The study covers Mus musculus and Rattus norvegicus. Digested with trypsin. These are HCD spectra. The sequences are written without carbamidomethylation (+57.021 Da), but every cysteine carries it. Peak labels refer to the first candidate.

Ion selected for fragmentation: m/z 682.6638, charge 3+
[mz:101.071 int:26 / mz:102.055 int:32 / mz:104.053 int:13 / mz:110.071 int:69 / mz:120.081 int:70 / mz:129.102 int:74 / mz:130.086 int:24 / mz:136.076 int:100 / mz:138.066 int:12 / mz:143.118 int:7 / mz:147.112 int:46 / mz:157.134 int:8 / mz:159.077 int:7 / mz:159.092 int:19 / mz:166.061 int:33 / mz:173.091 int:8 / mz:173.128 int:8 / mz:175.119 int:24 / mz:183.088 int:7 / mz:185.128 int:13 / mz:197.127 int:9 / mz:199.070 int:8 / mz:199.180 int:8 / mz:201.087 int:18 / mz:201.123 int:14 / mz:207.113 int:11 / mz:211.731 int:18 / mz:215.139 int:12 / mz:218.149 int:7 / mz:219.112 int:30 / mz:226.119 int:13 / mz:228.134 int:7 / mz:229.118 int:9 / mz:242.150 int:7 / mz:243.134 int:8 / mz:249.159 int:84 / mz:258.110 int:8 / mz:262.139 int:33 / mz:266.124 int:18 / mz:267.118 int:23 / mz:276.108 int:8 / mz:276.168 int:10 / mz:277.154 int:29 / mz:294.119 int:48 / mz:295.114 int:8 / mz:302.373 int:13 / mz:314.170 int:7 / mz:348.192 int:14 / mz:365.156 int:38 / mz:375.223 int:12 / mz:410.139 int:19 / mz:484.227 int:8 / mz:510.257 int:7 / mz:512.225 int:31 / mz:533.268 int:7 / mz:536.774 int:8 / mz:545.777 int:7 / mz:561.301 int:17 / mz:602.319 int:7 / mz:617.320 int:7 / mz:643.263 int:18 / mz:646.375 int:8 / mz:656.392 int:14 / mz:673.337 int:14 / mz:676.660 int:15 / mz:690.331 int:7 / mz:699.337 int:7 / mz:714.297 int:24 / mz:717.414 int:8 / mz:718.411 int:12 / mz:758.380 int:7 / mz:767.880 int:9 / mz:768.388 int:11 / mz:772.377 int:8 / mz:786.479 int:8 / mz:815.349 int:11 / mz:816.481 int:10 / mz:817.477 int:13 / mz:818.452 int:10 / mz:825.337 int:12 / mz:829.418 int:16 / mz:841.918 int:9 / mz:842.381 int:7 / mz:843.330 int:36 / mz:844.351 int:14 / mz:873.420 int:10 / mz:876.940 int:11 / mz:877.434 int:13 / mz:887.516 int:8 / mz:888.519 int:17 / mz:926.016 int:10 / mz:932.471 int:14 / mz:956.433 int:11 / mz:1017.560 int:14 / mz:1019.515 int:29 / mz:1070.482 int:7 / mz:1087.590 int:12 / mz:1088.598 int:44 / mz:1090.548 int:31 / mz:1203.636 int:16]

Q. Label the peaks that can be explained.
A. 147.112 (y1) | 262.139 (y2) | 375.223 (y3) | 561.301 (y4) | 818.452 (y6) | 932.471 (y7) | 1019.515 (y8) | 510.257 (y8²⁺) | 1090.548 (y9) | 545.777 (y9²⁺) | 1203.636 (y10) | 602.319 (y10²⁺) | 767.880 (y13²⁺) | 876.940 (y15²⁺) | 166.061 (b1) | 294.119 (b2) | 365.156 (b3) | 512.225 (b4) | 643.263 (b5) | 714.297 (b6) | 843.330 (b7) | 956.433 (b8) | 129.102 (y1-H2O) | 130.086 (y1-NH3) | 536.774 (y9-H2O²⁺) | 276.108 (b2-H2O) | 825.337 (b7-H2O) | 138.066 (a1) | 266.124 (a2) | 484.227 (a4) | 815.349 (a7) | 676.660 (precursor-H2O³⁺) | 157.134 (int(LA-CO)) | 159.077 (int(AS)) | 173.091 (int(AE-CO)) | 185.128 (int(LA)) | 201.087 (int(AE)) | 201.123 (int(LD-CO)) | 215.139 (int(EL-CO)) | 219.112 (int(AF)) | 229.118 (int(LD)) | 243.134 (int(EL)) | 314.170 (int(AEL)) | 101.071 (imm Q) | 102.055 (imm E) | 104.053 (imm M) | 110.071 (imm H) | 120.081 (imm F) | 159.092 (imm W) | 768.388 (y13²⁺ iso1) | 877.434 (y15²⁺ iso1)

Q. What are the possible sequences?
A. [Formyl]-HQAFMAELASNKEWLDK
P(correct): 90%

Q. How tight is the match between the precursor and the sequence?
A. The error is +0.9 ppm, given a calculated m/z of 682.6632.